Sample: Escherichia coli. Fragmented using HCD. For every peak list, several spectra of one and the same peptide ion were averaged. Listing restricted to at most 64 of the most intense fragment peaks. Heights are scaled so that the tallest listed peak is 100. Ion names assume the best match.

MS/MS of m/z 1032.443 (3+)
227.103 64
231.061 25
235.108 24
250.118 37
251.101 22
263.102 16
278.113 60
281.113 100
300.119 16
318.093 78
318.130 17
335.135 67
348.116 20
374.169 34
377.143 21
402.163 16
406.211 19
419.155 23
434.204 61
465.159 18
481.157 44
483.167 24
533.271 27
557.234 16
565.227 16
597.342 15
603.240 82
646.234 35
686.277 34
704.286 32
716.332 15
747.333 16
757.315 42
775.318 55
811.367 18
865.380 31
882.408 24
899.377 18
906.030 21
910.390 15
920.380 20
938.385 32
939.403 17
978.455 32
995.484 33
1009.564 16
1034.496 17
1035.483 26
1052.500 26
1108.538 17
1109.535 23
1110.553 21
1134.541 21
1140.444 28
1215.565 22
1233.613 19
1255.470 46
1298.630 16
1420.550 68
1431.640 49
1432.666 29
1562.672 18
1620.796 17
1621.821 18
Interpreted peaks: 281.113 [y2 +DF] | 483.167 [y4 +SD] | 646.234 [y5 +Y] | 1420.550 [y13] | 278.113 [b2 +NY] | 335.135 [b3 +G] | 434.204 [b4 +V] | 533.271 [b5 +V] | 811.367 [b7 +YD] | 995.484 [b9 +AL] | 1052.500 [b10 +G] | 1215.565 [b11 +Y] | 1431.640 [b13 +TD] | 1562.672 [b14 +M] | 263.102 [y2-H2O] | 465.159 [y4-H2O] | 978.455 [b9-NH3] | 1034.496 [b10-H2O] | 1035.483 [b10-NH3] | 250.118 [a2] | 406.211 [a4] | 227.103 [PE internal] | 231.061 [DD internal] | 235.108 [AY internal] | 251.101 [YS internal] | 318.093 [SDD internal] | 348.116 [TDM internal] | 374.169 [PEF internal] | 377.143 [FGGD internal] | 481.157 [YSDD internal] | 603.240 [PEFGGD internal] | 1432.666 [b13 iso1]
Ranking:
1) NYGVVYDALGYTDMLPEFGGDTAYSDDF (confidence 0.99)
Modified residues: none
Calculated monoisotopic mass: 3094.3066 Da
Cleavages seen: 14 of 27
Protein match: Outer membrane porin F (ompF, P02931)
Location: 123-150
Protein's organism: Escherichia coli